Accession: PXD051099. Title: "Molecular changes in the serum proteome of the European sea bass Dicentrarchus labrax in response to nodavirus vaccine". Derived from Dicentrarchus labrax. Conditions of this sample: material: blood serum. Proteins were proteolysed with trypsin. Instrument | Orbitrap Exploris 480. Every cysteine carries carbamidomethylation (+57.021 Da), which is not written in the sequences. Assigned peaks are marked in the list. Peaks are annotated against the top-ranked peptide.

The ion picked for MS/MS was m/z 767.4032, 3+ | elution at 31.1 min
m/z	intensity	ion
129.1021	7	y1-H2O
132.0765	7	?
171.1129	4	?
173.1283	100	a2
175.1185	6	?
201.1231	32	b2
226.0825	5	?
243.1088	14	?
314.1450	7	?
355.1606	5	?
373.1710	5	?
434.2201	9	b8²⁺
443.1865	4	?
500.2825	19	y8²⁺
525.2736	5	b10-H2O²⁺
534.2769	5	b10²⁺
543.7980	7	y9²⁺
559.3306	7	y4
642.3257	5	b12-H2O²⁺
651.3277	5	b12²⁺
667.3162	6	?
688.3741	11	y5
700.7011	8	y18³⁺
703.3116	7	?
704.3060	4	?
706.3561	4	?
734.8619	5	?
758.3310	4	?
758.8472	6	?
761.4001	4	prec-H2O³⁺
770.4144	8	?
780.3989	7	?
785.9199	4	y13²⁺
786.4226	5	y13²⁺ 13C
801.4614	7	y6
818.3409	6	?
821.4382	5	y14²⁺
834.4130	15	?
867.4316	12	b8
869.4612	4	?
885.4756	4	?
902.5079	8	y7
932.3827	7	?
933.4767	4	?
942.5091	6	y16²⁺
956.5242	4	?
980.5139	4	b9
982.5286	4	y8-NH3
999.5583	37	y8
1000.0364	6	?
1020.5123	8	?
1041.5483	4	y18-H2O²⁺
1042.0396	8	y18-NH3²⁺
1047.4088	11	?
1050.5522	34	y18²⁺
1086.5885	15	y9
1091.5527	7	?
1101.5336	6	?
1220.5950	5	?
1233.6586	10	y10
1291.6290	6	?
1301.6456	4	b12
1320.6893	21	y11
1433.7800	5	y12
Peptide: TVTDNKAHISFSPTLEQQRK
Est. probability: 0.99
PTMs: none; Precursor mass error: -1.9 ppm; Share of listed intensity explained: 68%; Bond coverage: 13 of 19; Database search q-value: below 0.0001; Neutral mass: 2299.188 Da; Order not fixed by the main ion series: T1-V2, T3-D4, N5-K6, Q17-K20
Probable second peptide in the scan: NQAEASVGAGEVVM(ox)R (2+, m/z 767.37): 175.12 -> y1 | 243.11 -> b2 | 314.15 -> b3 | 443.19 -> b4 | 706.36 -> y6 | 834.41 -> y8 | 933.48 -> y9 | 1020.51 -> y10 | 1091.55 -> y11 | 1220.60 -> y12 | 1291.63 -> y13